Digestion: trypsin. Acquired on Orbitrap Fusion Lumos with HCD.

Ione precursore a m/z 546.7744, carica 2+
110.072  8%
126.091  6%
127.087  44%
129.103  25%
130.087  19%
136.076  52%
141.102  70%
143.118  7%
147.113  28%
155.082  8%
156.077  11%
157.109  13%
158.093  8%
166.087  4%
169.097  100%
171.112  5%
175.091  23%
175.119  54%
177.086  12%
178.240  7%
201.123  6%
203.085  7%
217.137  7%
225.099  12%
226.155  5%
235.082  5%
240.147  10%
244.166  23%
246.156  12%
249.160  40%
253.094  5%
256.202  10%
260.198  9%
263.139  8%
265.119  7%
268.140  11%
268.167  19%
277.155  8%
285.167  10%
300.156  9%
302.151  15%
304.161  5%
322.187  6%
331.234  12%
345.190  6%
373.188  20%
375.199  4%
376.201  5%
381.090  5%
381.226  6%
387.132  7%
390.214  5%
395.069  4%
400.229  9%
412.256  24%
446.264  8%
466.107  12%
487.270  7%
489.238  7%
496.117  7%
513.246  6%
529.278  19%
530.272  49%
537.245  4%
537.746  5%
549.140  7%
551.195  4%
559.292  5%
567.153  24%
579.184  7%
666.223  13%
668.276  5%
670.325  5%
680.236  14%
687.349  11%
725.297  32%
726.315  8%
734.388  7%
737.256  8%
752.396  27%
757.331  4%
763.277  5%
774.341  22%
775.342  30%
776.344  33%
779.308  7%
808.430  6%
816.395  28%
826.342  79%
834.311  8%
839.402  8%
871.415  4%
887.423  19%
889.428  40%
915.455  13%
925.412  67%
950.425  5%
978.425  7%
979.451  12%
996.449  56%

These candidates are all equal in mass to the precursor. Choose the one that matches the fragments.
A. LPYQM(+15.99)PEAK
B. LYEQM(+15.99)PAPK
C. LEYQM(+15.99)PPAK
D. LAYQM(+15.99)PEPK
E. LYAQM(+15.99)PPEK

B - LYEQM(+15.99)PAPK. Matched b and y ion counts: 2 for A, 8 for B, 5 for C, 4 for D and 5 for E.

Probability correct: 0.99
Peak assignments:
  147.113 y1+
  244.166 y2+
  412.256 y4+
  559.292 y5+
  687.349 y6+
  816.395 y7+
  979.451 y8+
  277.155 b2+
  129.103 y1-H2O+
  130.087 y1-NH3+
  226.155 y2-H2O+
  670.325 y6-NH3+
  752.396 y7-CH4SO+
  915.455 y8-CH4SO+
  249.160 a2+
  136.076 imm(Y)